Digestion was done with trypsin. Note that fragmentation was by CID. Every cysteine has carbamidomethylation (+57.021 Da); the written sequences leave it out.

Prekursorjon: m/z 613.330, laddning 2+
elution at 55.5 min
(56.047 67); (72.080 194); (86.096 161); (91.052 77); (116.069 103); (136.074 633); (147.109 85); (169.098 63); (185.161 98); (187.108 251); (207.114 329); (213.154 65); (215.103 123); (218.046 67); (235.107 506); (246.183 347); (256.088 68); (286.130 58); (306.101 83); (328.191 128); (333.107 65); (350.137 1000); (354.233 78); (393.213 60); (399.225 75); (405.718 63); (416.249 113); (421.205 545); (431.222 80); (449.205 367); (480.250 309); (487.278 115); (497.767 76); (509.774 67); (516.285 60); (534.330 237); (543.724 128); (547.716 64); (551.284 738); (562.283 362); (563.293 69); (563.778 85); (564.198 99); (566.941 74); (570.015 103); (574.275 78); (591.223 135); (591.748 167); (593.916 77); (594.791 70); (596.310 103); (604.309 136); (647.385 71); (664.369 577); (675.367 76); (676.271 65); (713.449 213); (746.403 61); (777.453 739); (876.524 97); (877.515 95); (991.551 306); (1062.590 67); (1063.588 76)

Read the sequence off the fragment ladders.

A precursor at m/z 613.330 with charge 2+ means a neutral mass of 1224.645 Da.

From a start of water plus a proton (19.018), the y ions read from the C-terminal end:
y2 246.183: +227.165 = a gap, perhaps K + V
y3 393.213: +147.030 = M(+15.99)
y4 480.250: +87.037 = S
y5 551.284: +71.034 = A
y6 664.369: +113.085 = L/I
y7 777.453: +113.084 = L/I
y8 876.524: +99.071 = V
y9 991.551: +115.027 = D
y10 1062.590: +71.039 = A
Last y ion to MH+: 163.06 = Y

b series, reading in from the N-terminus, initial value a proton (1.007):
b2 235.107: +234.100 = a gap, perhaps A + Y, or F + S, or H + P
b3 350.137: +115.030 = D
b4 449.205: +99.068 = V
b5 562.283: +113.078 = L/I
b6 675.367: +113.084 = L/I
b7 746.403: +71.036 = A

Combined: YADVLLASM(ox)<227.165>. These steps give only the mass of each gap. L is written for L/I.

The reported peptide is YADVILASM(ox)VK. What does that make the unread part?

- VK: calculated 227.163, observed 227.165
Its calculated mass is 1224.642 Da, and the precursor gives 1224.645.

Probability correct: 0.99
Matched peaks: 72.080 imm V | 86.096 imm L/I | 136.074 imm Y | 187.108 internal DV-CO | 207.114 a2 | 215.103 internal DV | 235.107 b2 | 246.183 y2 | 350.137 b3 | 393.213 y3 | 399.225 internal ADVI | 416.249 y4-CH4SO | 421.205 a4 | 449.205 b4 | 480.250 y4 | 487.278 y9-H2O++ | 551.284 y5 | 562.283 b5 | 664.369 y6 | 675.367 b6 | 746.403 b7 | 777.453 y7 | 876.524 y8 | 991.551 y9 | 1062.590 y10 | 1063.588 y10 isotope